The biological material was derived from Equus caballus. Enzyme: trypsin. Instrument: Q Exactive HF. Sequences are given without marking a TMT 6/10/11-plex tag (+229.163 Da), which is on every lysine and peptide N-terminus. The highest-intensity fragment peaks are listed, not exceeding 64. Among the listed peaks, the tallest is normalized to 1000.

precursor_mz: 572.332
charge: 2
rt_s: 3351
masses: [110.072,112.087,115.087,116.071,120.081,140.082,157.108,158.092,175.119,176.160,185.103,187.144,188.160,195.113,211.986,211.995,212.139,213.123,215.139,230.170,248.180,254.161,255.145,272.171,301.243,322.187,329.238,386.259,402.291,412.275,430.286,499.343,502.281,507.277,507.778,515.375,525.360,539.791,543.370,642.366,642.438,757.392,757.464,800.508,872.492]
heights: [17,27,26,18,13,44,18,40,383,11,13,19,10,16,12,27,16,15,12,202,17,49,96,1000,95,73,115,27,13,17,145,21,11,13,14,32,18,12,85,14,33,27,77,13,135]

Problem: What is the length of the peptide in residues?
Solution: The peptide has 8 residues.

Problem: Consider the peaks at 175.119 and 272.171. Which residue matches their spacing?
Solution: It works out to 97.052, which fits proline (P) (residue mass 97.053).

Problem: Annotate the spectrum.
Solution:
175.119  y1 +R
272.171  y2 +P
329.238  b1 +V
430.286  b2 +T
543.370  b3 +I
642.438  b4 +V
757.464  b5 +D
872.492  b6 +D
157.108  y1-H2O
158.092  y1-NH3
254.161  y2-H2O
255.145  y2-NH3
412.275  b2-H2O
525.360  b3-H2O
301.243  a1
402.291  a2
515.375  a3
187.144  int(TI-CO)
215.139  int(TI)
112.087  imm R-NH3
230.170  whole tag

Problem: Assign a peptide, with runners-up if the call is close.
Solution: VTIVDDPR
Confidence in the match: confident

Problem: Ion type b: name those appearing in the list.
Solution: b1, b2, b3, b4, b5 and b6.

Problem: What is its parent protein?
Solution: Myosin-binding protein C, slow-type (MYBPC1, A0A3Q2L3W6), residues 1104 to 1111.

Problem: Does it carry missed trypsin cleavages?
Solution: No site was missed.

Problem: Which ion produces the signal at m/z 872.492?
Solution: The peak at m/z 872.492 is assigned to b6, which represents the first 6 residues (VTIVDD), charge 1+.